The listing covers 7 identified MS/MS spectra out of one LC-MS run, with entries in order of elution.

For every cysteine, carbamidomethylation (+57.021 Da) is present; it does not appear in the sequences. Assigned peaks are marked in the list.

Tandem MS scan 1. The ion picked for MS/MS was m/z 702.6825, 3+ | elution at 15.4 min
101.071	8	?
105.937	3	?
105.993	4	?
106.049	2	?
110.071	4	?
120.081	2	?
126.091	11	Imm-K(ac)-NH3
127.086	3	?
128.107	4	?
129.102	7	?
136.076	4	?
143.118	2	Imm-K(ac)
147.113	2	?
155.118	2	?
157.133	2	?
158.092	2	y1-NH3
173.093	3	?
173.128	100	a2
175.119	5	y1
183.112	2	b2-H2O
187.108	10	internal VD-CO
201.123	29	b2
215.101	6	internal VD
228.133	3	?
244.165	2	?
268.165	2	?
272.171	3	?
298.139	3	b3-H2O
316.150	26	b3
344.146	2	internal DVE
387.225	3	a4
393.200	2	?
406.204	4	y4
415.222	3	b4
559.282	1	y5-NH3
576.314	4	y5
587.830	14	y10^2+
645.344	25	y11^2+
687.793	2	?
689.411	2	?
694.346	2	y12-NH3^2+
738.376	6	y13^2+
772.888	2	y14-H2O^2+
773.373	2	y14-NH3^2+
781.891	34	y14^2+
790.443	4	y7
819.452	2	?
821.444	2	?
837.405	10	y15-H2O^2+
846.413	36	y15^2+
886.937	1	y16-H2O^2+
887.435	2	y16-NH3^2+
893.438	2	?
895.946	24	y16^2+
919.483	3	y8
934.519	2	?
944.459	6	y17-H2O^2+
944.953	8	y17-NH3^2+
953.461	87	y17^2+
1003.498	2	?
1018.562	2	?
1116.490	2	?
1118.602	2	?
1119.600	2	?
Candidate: TVDVESADDRVETIK(+42.01)SSGR - almost certain
Calculated mass: 2105.0237 Da; Share of listed intensity explained: 86%

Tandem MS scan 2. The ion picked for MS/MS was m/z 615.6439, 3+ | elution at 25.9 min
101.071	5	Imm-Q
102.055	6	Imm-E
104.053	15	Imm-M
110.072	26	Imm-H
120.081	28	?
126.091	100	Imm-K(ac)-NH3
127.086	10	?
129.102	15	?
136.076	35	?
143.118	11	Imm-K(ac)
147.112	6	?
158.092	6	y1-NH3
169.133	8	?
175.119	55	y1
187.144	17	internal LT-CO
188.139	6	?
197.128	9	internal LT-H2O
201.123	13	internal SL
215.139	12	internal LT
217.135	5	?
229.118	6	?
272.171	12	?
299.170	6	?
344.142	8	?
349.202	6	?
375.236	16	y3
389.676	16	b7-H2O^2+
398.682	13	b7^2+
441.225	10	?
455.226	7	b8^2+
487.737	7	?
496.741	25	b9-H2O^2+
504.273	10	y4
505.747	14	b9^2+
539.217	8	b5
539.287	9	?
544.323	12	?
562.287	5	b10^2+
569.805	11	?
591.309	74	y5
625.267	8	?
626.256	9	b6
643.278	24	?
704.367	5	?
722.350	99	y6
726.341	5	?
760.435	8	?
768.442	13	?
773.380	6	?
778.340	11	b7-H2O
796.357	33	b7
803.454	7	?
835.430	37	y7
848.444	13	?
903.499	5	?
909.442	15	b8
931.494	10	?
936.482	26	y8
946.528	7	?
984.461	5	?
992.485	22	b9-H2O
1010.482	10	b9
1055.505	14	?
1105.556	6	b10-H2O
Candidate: TGDHQSK(+42.01)LTLMSESLR - almost certain
Calculated mass: 1843.9098 Da; Share of listed intensity explained: 69%

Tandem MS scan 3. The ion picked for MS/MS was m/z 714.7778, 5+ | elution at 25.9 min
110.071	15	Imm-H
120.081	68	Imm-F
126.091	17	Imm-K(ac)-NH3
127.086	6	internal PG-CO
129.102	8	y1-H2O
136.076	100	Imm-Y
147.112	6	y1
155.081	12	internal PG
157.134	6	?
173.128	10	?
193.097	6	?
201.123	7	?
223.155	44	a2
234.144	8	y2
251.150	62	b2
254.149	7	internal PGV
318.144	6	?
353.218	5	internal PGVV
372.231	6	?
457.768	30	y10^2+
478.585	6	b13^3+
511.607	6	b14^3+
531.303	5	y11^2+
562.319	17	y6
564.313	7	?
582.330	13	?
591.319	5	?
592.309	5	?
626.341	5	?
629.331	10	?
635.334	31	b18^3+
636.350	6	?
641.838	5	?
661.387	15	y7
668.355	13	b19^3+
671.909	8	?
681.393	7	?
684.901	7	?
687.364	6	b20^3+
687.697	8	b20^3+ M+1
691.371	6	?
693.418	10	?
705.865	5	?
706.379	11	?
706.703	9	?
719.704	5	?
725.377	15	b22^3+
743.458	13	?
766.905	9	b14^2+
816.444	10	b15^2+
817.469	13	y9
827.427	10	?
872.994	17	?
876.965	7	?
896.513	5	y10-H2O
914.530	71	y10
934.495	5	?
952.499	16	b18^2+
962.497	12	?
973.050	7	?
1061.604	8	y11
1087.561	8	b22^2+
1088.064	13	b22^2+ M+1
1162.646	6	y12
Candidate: HIPLGTHANK(+42.01)HGQVVGTNVGGGYATFPGVVGTAVSK - highly likely
Calculated mass: 3568.8539 Da; Share of listed intensity explained: 74%

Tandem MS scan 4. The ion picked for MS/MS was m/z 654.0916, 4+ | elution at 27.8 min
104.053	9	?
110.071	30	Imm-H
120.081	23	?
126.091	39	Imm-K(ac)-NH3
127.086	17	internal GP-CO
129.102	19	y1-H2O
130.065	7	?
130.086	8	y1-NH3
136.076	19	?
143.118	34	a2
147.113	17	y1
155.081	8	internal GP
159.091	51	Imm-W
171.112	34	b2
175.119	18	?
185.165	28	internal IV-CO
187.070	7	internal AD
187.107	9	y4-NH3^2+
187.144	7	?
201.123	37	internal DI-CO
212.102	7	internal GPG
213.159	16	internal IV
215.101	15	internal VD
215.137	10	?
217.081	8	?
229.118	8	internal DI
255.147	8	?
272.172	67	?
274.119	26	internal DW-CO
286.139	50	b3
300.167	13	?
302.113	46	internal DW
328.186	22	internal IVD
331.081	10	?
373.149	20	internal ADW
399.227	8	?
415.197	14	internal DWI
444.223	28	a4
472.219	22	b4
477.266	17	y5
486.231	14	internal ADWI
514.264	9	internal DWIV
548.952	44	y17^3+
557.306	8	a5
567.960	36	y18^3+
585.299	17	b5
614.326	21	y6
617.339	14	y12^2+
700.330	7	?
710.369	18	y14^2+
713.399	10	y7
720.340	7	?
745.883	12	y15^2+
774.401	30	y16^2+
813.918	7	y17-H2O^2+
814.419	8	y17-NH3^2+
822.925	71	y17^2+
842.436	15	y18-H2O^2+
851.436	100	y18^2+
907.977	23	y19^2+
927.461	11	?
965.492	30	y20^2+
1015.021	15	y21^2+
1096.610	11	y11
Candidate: VADWIVDIGPGAGEHGGK(+42.01)VVHSGSVK - almost certain
Calculated mass: 2612.3347 Da; Share of listed intensity explained: 83%

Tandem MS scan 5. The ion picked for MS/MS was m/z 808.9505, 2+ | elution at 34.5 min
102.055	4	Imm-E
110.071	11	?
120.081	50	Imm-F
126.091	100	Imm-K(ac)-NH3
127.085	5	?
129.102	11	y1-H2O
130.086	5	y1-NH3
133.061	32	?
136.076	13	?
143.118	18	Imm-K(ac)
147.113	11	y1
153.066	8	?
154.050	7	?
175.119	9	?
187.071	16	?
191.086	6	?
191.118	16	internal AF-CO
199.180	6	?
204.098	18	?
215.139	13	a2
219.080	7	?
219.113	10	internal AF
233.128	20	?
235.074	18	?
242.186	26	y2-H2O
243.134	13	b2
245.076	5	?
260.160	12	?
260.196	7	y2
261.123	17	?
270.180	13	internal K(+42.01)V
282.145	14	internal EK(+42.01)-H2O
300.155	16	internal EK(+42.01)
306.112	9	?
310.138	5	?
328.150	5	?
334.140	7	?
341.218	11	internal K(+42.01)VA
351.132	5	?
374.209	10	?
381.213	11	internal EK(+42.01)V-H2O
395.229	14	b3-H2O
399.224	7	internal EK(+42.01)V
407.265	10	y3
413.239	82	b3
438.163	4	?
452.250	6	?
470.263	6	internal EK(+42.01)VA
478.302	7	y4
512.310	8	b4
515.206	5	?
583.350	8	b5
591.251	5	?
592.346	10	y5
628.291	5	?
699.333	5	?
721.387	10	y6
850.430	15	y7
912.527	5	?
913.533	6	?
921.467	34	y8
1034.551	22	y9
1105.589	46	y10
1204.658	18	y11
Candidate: IEK(+42.01)VALAEENAFLK - almost certain
Calculated mass: 1615.8821 Da; Share of listed intensity explained: 69%

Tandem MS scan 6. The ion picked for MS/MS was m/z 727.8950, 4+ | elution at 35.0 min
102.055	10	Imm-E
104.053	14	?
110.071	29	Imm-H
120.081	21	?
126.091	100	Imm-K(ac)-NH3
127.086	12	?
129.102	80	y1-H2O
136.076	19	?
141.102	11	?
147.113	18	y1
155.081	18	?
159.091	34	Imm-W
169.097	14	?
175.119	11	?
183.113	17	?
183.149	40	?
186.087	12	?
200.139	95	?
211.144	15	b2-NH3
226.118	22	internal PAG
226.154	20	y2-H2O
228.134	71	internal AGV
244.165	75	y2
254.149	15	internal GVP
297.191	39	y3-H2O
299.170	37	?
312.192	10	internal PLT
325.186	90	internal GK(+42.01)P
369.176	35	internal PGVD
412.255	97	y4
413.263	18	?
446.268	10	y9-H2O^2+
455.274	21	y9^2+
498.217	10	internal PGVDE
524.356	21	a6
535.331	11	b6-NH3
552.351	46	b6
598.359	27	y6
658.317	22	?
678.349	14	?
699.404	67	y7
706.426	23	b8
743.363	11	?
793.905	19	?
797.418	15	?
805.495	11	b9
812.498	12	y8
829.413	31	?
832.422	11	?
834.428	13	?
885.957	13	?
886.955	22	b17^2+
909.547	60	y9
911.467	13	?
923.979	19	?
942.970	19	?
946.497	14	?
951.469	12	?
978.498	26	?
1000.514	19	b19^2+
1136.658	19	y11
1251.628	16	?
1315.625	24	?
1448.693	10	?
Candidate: KVPAGVPGVDESWAEHIGK(+42.01)PLTSVPAPK - highly likely
Calculated mass: 2907.5494 Da; Share of listed intensity explained: 64%

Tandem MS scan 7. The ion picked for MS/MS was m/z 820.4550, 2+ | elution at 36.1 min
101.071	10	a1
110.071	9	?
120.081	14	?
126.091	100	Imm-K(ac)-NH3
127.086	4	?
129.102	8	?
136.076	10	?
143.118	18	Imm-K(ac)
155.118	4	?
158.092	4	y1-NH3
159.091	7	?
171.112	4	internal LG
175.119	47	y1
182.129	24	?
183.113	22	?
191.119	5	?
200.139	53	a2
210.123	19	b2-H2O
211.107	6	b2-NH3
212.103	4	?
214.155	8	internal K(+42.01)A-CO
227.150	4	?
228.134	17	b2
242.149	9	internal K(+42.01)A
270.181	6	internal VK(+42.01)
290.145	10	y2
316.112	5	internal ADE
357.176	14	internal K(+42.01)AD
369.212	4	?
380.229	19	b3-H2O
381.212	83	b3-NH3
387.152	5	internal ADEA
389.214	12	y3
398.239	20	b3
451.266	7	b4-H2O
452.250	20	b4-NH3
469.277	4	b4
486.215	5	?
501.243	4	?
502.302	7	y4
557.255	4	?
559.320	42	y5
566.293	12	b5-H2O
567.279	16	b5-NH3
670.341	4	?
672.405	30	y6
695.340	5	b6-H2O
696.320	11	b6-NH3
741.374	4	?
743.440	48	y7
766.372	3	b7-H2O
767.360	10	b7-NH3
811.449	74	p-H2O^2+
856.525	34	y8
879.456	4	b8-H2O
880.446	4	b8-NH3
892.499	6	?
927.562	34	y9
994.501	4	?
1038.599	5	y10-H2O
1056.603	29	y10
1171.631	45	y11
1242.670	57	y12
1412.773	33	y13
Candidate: QVK(+42.01)ADEALALGLVDR - almost certain
Calculated mass: 1638.8941 Da; Share of listed intensity explained: 87%

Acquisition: Sample species: Streptomyces coelicolor. Sample details: strain: M145; material: mycelium cells; medium: TSB with 50 mM glucose; time: log phase, 2 days. Protein cleavage by trypsin. Acquisition: HCD on Q Exactive HF-X.